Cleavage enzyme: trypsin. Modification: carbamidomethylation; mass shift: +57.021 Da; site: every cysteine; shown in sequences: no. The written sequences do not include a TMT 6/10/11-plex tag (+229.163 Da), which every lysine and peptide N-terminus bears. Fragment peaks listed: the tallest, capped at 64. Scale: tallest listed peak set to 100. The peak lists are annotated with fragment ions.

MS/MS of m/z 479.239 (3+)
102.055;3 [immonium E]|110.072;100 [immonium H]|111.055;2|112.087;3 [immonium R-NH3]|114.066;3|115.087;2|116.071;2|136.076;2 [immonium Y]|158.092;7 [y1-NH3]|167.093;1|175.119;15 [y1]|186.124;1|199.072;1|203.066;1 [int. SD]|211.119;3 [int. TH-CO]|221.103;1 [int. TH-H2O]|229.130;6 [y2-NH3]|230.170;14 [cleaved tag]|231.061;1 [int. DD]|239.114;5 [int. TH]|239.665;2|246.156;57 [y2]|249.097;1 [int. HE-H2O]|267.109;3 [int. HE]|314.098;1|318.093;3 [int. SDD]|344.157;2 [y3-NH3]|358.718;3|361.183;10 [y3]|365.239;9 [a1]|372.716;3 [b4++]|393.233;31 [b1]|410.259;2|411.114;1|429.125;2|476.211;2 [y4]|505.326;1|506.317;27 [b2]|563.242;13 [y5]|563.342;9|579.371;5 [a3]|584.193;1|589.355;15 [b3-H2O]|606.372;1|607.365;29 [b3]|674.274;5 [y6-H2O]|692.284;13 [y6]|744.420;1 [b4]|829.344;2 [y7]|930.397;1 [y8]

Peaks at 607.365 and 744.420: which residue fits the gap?
Gap of 137.055 observed, consistent with residue mass 137.059 for histidine (H).

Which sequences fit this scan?
YITHESDDAR [very high]